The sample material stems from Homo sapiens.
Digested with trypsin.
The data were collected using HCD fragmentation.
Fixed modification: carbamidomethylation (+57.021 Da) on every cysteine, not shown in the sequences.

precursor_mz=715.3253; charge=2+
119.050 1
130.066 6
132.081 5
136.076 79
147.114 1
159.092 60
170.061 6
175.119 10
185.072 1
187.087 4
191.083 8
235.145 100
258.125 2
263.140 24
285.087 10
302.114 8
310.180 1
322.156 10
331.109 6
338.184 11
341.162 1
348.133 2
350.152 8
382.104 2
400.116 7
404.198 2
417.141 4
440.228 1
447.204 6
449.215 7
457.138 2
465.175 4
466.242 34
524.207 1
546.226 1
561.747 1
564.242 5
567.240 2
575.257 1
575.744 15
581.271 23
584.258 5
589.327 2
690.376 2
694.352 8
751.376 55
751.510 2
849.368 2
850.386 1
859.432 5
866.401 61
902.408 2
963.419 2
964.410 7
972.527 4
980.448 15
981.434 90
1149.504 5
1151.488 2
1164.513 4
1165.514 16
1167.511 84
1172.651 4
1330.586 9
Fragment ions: 175.119 -> y1, 338.184 -> y2, 466.242 -> y3, 581.271 -> y4, 694.352 -> y5, 751.376 -> y6, 866.401 -> y7, 981.434 -> y8, 1167.511 -> y9, 584.258 -> y9^2+, 1330.586 -> y10, 263.140 -> b2, 449.215 -> b3, 564.242 -> b4, 849.368 -> b7, 964.410 -> b8, 963.419 -> y8-18, 1149.504 -> y9-18, 575.257 -> y9-18^2+, 575.744 -> y9-17^2+, 235.145 -> a2, 302.114 -> internal WN[Deamidated], 322.156 -> internal YW-28, 350.152 -> internal YW, 417.141 -> internal WN[Deamidated]D, 465.175 -> internal YWN[Deamidated], 136.076 -> immonium Y, 159.092 -> immonium W
Sequences that fit:
1) VYWN[Deamidated]DGLDQYR [very high]
PTMs: deamidation on N4
Formula: C65H88N16O21
Theoretical neutral mass: 1428.6310 Da
Precursor error: +3.5 ppm
Explained intensity: 84%
Bonds covered: 10 of 10
Precursor neutral mass: 1428.636 Da
Residues the ladder does not order: none